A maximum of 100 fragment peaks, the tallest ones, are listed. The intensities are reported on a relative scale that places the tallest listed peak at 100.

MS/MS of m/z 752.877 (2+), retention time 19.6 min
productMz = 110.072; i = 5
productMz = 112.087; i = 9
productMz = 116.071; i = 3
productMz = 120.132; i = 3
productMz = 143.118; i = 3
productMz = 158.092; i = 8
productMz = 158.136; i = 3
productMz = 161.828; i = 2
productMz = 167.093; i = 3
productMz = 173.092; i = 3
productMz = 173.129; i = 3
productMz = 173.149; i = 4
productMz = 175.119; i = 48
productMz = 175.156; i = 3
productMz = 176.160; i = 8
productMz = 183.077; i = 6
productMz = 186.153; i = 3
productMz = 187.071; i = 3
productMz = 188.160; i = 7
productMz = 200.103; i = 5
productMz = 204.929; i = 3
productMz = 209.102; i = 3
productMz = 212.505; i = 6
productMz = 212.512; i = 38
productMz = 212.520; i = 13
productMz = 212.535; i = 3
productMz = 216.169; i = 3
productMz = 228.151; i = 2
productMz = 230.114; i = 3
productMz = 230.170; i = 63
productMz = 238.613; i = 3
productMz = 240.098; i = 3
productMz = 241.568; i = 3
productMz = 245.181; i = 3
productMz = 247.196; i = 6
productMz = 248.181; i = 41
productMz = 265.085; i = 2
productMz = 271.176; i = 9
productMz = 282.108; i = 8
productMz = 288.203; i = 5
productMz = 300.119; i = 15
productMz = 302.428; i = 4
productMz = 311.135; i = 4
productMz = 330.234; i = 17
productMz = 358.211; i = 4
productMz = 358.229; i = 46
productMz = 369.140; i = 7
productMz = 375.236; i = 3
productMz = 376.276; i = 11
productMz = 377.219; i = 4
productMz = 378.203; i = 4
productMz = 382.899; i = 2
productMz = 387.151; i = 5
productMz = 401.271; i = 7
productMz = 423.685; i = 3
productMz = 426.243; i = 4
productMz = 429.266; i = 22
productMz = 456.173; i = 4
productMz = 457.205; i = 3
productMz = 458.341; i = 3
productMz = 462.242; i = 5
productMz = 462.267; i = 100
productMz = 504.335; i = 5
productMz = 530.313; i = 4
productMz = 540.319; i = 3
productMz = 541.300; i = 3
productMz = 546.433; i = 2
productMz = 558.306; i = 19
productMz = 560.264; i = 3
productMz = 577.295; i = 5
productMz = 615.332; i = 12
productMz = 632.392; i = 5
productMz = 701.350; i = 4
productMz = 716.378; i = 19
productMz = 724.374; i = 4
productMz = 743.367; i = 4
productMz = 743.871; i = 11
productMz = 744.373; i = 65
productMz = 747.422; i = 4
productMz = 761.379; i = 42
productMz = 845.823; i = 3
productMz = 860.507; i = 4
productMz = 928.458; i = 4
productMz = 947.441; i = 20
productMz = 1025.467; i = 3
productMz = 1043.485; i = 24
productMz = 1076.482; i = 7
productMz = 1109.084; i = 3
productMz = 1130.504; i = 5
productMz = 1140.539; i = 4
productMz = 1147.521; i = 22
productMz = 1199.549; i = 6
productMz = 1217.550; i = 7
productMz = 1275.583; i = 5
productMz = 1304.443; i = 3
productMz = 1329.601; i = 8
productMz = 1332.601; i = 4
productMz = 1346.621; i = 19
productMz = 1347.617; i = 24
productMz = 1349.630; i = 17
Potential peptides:
- [TMT6plex]-QAEGEPSDSSIR (99%)
Modifications: a TMT 6/10/11-plex tag on the N-terminus
Share of listed intensity explained: 62%
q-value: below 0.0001
From protein: Ferredoxin--NADP reductase (Synpcc7942_0978, Q31PL1)
Protein positions: 29-40
Protein's organism: Synechococcus elongatus
Observed mass: 1503.739 Da
Order not fixed by the main ion series: P6-S7
Assigned peaks:
175.119: y1
288.203: y2
375.236: y3
462.267: y4
577.295: y5
761.379: y7
947.441: y9
1076.482: y10
1147.521: y11
358.229: b1
429.266: b2
558.306: b3
615.332: b4
744.373: b5
928.458: b7
1043.485: b8
1217.550: b10
158.092: y1-NH3
271.176: y2-NH3
358.211: y3-NH3
560.264: y5-NH3
743.367: y7-H2O
1025.467: b8-H2O
330.234: a1
401.271: a2
530.313: a3
716.378: a5
743.871: p-H2O++
187.071: EG internal
282.108: PSD-H2O internal
300.119: PSD internal
387.151: AEGE internal
112.087: immonium R-NH3
230.170: cleaved tag

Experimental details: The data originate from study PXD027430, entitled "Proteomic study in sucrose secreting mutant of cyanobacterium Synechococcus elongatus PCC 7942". The analysed material came from Synechococcus elongatus PCC 7942 = FACHB-805. Sample details: strain: PCC 7942. The proteins were cleaved with trypsin. The peptides were measured on Q Exactive HF.